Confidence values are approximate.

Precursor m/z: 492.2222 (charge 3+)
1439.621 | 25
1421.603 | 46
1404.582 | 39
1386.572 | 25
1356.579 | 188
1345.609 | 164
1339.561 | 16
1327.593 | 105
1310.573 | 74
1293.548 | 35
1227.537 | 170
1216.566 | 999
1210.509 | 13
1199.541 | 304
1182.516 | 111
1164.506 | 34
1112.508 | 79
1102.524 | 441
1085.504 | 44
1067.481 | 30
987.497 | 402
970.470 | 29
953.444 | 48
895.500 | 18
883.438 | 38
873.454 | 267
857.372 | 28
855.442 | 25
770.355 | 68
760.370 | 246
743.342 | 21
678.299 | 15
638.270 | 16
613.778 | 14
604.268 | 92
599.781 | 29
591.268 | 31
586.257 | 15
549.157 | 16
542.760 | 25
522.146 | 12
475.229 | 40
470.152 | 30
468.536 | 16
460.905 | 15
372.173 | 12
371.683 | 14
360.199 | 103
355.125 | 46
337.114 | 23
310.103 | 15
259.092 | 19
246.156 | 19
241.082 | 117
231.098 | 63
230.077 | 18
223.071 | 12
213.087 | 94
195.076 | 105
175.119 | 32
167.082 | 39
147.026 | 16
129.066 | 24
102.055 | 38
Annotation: a(1) 102.055, y(1) 175.119, int ND 230.077, a(2) 231.098, b(2)-H2O 241.082, y(2) 246.156, b(2) 259.092, b(3)-H2O 355.125, y(3) 360.199, y(6)-H2O²⁺ 371.683, y(6)-NH3²⁺ 372.173, b(4)-H2O 470.152, y(4) 475.229, y(9)-H2O²⁺ 542.760, y(5)-H2O 586.257, y(10)-H2O²⁺ 599.781, y(5) 604.268, y(6)-NH3 743.342, y(6) 760.370, y(7)-H2O 855.442, y(7) 873.454, y(8)-NH3 970.470, y(8) 987.497, y(9)-NH3 1085.504, y(9) 1102.524, y(10)-NH3 1199.541, y(10) 1216.566, y(11)-H2O 1327.593, y(11) 1345.609
Peptide matches:
1. EENDNLREDNAR - 99%
Mods: none | Precursor error: +0.2 ppm | Intensity explained: 71% | Bond coverage: 11 of 11 | Source protein: Uncharacterized protein (A0A913WWE5) | Protein positions: 1400-1411 | Order not fixed by the main ion series: none

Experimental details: Sample from Exaiptasia diaphana. Urea lysis, FASP trypsin/Lys-C digestion, high pH reversed-phase fractionation, TiO2 phosphopeptide enrichment, nanoLC on C18 with Q Exactive HF (DDA) or Orbitrap Fusion Lumos (DIA). Recorded for this sample: material: whole anemones; extract: TiO2 phosphopeptide enrichment after high pH fractionation. Digestion of the proteins employed trypsin. Multiply charged fragments may be listed at their singly charged m/z, since the data were charge-deconvoluted.